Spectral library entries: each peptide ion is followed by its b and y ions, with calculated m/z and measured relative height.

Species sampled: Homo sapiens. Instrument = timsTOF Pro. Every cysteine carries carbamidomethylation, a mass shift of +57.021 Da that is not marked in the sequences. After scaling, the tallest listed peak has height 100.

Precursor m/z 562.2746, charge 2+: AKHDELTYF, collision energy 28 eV
329.150 100 y2
430.197 28 y3
452.225 45 b4
581.268 54 b5
672.324 34 y5
694.352 4 b6
795.400 21 b7
924.410 29 y7
958.463 30 b8

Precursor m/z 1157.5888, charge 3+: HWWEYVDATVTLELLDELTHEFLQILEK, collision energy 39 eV
324.146 100 b2
502.324 51 y4
578.822 67 y9++
630.382 76 y5
639.267 62 b4
901.399 51 b6
1016.426 42 b7
1158.065 40 b19++
1257.684 56 y10

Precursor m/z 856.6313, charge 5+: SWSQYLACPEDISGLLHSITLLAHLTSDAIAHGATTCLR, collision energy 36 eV
274.119 55 b2
489.209 32 b4
585.806 100 y11++
650.329 36 y5
652.273 31 b5
737.359 8 y14++
765.357 75 b6
778.388 33 y7
793.901 59 y15++
836.394 9 b7
862.431 85 y16++
897.949 33 y17++
986.484 31 y9
1099.568 35 y10
1170.605 24 y11

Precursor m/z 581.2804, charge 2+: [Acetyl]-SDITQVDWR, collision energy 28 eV
245.077 71 b2
358.161 69 b3
459.209 41 b4
686.336 32 b6
703.352 100 y5
804.400 42 y6
917.484 32 y7
1032.511 26 y8

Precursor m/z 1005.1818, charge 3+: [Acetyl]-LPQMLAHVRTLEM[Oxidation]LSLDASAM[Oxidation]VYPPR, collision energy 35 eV
272.172 100 y2
316.182 5 y5++
718.366 59 y13++
789.910 60 b13++
856.405 30 y15++
936.461 44 y8
1435.725 12 y13

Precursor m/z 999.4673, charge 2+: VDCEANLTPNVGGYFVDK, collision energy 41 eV
375.133 84 b3
504.176 41 b4
508.277 42 y4
575.213 85 b5
689.256 100 b6
785.383 59 y7
802.340 65 b7
903.388 44 b8
1000.440 69 b9
1095.547 83 y10
1196.595 42 y11

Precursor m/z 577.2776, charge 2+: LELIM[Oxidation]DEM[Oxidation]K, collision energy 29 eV
243.134 48 b2
356.218 64 b3
423.191 100 y3
469.302 88 b4
685.253 86 y5
798.337 80 y6
911.421 16 y7
1040.464 9 y8

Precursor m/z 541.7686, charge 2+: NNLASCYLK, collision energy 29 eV
342.177 37 b3
413.214 99 b4
583.291 44 y4
670.323 100 y5
741.360 66 y6
854.444 59 y7

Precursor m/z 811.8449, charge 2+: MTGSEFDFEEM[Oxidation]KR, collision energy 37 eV
450.249 100 y3
506.192 73 b5
708.334 85 y5
768.287 93 b7
855.403 94 y6
970.430 46 y7
1117.498 46 y8
1246.541 36 y9